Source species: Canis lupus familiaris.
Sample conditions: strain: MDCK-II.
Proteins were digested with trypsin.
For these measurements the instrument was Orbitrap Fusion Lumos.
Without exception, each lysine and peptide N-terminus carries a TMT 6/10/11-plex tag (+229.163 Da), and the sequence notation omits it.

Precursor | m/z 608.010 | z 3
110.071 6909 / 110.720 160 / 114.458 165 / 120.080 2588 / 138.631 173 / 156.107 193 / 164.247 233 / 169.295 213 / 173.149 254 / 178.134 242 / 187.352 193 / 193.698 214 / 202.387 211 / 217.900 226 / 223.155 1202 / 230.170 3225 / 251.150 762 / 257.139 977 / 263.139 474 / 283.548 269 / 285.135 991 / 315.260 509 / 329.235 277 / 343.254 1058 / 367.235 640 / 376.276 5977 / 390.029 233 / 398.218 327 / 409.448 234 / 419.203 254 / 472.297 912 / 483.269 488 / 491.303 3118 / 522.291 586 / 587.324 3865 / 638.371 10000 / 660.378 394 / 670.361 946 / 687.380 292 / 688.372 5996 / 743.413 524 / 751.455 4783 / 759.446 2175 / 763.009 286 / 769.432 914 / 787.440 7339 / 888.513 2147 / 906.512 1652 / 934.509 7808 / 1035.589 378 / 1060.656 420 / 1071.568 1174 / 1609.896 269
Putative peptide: IEDTVFHIFDK (very strong, 99%)
Theoretical neutral mass: 1821.0078 Da
Explained intensity: 91%
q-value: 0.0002
Organism: Canis lupus
Measured neutral mass: 1821.008 Da
Order taken from the database: none
Labelled peaks:
638.371	y3
934.509	b6
787.440	b5
110.071	immonium H
688.372	b4
376.276	y1
751.455	y4
587.324	b3
230.170	whole tag
491.303	y2
120.080	immonium F
759.446	a5
888.513	y5
906.512	a6
223.155	internal HI-CO
1071.568	b7
343.254	b1
285.135	internal FH
257.139	internal FH-CO
670.361	b4-H2O
769.432	b5-H2O
472.297	b2
251.150	internal HI
315.260	a1
660.378	a4
1035.589	y6
398.218	internal FHI